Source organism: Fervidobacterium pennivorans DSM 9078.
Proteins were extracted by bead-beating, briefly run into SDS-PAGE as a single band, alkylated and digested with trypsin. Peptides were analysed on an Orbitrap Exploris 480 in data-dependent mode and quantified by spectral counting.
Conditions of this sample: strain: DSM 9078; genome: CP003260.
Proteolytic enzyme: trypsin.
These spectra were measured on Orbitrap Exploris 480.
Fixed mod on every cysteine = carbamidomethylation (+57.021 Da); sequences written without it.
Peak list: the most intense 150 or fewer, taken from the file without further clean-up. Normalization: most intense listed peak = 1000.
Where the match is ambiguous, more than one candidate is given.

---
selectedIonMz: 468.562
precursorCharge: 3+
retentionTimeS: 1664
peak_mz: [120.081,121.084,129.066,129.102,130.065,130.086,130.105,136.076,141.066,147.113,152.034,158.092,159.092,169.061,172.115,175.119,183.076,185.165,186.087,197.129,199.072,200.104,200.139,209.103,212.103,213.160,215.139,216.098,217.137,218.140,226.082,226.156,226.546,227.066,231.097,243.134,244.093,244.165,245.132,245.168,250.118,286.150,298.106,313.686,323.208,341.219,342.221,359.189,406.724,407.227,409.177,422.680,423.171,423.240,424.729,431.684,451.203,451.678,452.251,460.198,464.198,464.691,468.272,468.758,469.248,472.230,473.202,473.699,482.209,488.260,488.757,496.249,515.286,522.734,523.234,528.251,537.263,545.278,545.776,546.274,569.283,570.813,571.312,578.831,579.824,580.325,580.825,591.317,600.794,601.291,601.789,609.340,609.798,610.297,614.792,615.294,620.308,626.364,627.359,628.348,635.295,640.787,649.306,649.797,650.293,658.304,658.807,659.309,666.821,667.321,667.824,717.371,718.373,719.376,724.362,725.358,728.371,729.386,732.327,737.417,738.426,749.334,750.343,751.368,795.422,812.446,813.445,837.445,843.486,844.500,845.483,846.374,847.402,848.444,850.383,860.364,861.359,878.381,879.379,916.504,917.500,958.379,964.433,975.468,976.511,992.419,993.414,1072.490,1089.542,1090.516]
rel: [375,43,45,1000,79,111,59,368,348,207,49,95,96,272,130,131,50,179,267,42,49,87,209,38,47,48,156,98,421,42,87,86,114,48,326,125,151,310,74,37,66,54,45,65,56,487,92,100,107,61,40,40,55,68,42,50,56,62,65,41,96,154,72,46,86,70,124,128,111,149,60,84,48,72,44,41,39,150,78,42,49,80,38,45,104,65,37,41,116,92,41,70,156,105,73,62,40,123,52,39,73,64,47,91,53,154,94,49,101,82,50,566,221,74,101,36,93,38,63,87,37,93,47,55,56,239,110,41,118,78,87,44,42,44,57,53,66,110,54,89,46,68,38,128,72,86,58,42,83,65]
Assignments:
| m/z | ion |
|---|---|
| 129.10 | y1-H2O |
| 130.09 | y1-NH3 |
| 130.11 | y1-H2O isotope |
| 136.08 | imm Y |
| 147.11 | y1 |
| 158.09 | a2 |
| 159.09 | imm W |
| 169.06 | b2-NH3 |
| 186.09 | b2 |
| 226.16 | y2-H2O |
| 244.17 | y2 |
| 245.17 | y2 isotope |
| 298.11 | b3-NH3 |
| 313.69 | y5++ |
| 323.21 | y3-H2O |
| 341.22 | y3 |
| 342.22 | y3 isotope |
| 406.72 | y6++ |
| 407.23 | y6++ isotope |
| 452.25 | y4-H2O |
| 472.23 | int(WRE) |
| 488.26 | y7++ |
| 545.28 | y8++ |
| 545.78 | y8++ isotope |
| 546.27 | y8++ 2nd isotope |
| 569.28 | int(WREP) |
| 600.79 | y9-H2O++ |
| 601.29 | y9-H2O++ isotope |
| 601.79 | y9-H2O++ 2nd isotope |
| 609.34 | y5-NH3 |
| 609.80 | y9++ |
| 610.30 | y9++ isotope |
| 626.36 | y5 |
| 635.30 | int(YWRE) |
| 658.30 | y10-NH3++ |
| 658.81 | y10-NH3++ isotope |
| 659.31 | y10-NH3++ 2nd isotope |
| 666.82 | y10++ |
| 667.32 | y10++ isotope |
| 667.82 | y10++ 2nd isotope |
| 795.42 | y6-NH3 |
| 812.45 | y6 |
| 813.45 | y6 isotope |
| 1089.54 | y8 |
Interpretation: ANENYWREPPK [very strong]
Mods: none
Elemental formula: C63H90N18O19
Calculated mass: 1402.6630 Da
Backbone bonds with an ion: 9 of 10
Protein: ABC-type dipeptide transport system, periplasmic component (Ferpe_0761, H9UBI5)
Residues: 273-283
Species: Fervidobacterium pennivorans
Specificity: one end was not made by the enzyme